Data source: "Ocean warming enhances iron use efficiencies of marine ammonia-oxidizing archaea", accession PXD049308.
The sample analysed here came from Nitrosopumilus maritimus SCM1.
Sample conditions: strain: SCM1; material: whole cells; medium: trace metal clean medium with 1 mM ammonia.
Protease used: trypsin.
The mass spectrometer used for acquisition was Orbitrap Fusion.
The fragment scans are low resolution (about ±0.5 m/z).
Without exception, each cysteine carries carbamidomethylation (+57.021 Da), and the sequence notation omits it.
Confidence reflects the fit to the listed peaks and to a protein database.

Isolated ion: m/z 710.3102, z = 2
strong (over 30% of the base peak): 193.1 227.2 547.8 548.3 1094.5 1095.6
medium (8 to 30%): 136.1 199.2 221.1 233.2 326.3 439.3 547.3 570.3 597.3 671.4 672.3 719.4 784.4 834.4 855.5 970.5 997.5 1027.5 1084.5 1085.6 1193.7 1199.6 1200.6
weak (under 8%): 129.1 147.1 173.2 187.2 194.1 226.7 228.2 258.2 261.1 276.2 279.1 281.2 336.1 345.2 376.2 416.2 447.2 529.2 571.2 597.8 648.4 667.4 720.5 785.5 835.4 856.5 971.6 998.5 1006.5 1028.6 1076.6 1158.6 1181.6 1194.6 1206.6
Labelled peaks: 147.1 (y1 +K) | 276.2 (y2 +E) | 439.3 (y3 +Y) | 570.3 (y4 +M) | 671.4 (y5 +T) | 784.4 (y6 +I) | 855.5 (y7 +A) | 970.5 (y8 +D) | 1027.5 (y9 +G) | 1084.5 (y10 +G) | 1199.6 (y11 +D) | 221.1 (b2 +GY) | 336.1 (b3 +D) | 129.1 (y1-H2O) | 258.2 (y2-H2O) | 1181.6 (y11-H2O) | 376.2 (b4-NH3) | 547.3 (b6-H2O) | 193.1 (a2) | 136.1 (Imm-Y) | 571.2 (y4+i) | 672.3 (y5+i) | 785.5 (y6+i) | 856.5 (y7+i) | 971.6 (y8+i) | 1028.6 (y9+i) | 1085.6 (y10+i) | 1200.6 (y11+i)
Shortlist: {"GYDGGDAITMYEK": "99%"}
Calculated monoisotopic mass: 1418.6024 Da
Error: +2.4 ppm
Intensity explained: 41%
Bond coverage: 11 of 12
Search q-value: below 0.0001
Taxon: Nitrosopumilus maritimus
Order not fixed by the main ion series: G1-Y2